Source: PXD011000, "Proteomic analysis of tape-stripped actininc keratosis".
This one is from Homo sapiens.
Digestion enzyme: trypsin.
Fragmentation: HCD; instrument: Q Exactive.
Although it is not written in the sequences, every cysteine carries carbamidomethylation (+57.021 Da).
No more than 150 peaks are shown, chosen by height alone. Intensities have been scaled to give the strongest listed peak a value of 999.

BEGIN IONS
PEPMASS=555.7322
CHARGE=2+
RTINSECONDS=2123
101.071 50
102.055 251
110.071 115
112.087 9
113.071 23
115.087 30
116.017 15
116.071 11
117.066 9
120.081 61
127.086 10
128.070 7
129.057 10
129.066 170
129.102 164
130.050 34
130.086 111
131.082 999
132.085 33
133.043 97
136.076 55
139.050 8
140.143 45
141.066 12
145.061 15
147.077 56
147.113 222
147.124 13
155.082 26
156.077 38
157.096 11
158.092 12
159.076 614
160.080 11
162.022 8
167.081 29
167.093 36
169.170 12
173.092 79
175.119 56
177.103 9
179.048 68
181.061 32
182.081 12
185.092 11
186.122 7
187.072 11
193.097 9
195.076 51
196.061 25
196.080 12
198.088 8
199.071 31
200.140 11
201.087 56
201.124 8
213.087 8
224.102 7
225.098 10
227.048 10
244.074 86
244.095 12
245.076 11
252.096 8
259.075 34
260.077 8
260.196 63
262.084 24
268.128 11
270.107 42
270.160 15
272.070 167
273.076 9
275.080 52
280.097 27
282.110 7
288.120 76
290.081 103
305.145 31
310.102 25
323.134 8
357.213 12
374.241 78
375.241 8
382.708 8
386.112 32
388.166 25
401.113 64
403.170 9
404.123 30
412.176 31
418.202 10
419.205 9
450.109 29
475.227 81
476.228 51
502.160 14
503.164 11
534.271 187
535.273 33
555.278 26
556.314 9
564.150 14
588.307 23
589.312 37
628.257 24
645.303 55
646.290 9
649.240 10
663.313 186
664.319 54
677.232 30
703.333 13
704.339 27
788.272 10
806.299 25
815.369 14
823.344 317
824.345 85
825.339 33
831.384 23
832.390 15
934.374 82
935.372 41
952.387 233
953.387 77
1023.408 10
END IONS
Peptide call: SAECECNIK
Estimated confidence: 0.99
Formula: C42H71N13O18S2
Mass error: +1.5 ppm
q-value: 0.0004
From protein: Desmoglein-1 (DSG1, Q02413)
Protein's organism: Homo sapiens
Order not fixed by the main ion series: S1-A2
Annotation: 131.08 a(2), 159.08 b(2), 823.34 y(6), 102.06 imm. E, 952.39 y(7), 147.11 y(1), 534.27 y(4), 663.31 y(5), 272.07 internal-EC-H2O, 129.10 y(1)-H2O, 130.09 y(1)-NH3, 290.08 internal-EC, 133.04 imm. C(cam), 824.35 y(6) M+1, 934.37 y(7)-H2O, 173.09 internal-AE-CO, 374.24 y(3), 953.39 y(7) M+1, 288.12 b(3), 260.20 y(2), 201.09 internal-AE, 645.30 y(5)-H2O, 664.32 y(5) M+1, 275.08 internal-CN, 270.11 b(3)-H2O, 935.37 y(7)-H2O M+1, 132.09 a(2) M+1, 535.27 y(4) M+1, 386.11 internal-ECN-H2O, 412.18 y(6)²⁺, 404.12 internal-ECN, 450.11 internal-CEC, 388.17 internal-CNI, 262.08 internal-EC-CO, 564.15 internal-CECN, 357.21 y(3)-NH3, 141.07 b(2)-H2O, 160.08 b(2) M+1, 646.29 y(5)-NH3, 403.17 y(6)-H2O²⁺, 273.08 internal-EC-H2O M+1, 375.24 y(3) M+1